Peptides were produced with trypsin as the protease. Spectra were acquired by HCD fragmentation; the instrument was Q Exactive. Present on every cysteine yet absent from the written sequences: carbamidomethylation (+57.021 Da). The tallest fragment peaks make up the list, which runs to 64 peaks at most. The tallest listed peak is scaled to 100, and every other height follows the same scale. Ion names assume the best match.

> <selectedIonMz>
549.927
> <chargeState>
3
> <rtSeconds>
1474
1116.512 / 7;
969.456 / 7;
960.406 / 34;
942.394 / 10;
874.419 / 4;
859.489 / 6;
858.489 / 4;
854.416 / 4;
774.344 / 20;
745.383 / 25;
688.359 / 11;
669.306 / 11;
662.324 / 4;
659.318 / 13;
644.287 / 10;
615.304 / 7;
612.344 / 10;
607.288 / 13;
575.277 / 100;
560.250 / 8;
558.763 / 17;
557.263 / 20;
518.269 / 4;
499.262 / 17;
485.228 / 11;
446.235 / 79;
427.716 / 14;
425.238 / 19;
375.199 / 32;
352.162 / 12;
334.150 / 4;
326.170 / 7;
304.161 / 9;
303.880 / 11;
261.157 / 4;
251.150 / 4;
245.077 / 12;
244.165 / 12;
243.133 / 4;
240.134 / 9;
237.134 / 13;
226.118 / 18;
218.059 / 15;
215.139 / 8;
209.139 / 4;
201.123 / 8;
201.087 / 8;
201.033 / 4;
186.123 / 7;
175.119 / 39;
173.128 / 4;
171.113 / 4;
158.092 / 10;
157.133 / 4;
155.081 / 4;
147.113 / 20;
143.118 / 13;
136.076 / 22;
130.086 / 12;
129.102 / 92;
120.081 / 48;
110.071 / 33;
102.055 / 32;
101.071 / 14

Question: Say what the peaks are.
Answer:
y_1	175.119
y_2	304.161
y_3	375.199
y_4	446.235
y_5	575.277
y_6	688.359
y_7	745.383
y_8	874.419
b_2	218.059
b_5	560.250
b_6	659.318
b_7	774.344
b_9	960.406
y_1-NH3	158.092
y_5-H2O	557.263
b_9-H2O	942.394
GL-CO internal	143.118
GL internal	171.113
EA internal	201.087
LE-CO internal	215.139
LE internal	243.133
DE internal	245.077
Imm-E	102.055

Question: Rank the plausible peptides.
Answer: GCVKDVDEGLEAAER - almost certain

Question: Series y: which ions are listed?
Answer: y1, y2, y3, y4, y5, y6, y7 and y8.

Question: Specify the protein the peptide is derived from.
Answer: Acetyl-CoA carboxylase 2 (ACACB, O00763), residues 432 to 446.

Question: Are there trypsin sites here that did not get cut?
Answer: Total missed: 1 (after K4).

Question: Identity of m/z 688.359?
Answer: The peak at m/z 688.359 is assigned to y_6, which represents the last 6 residues (LEAAER), charge 1+.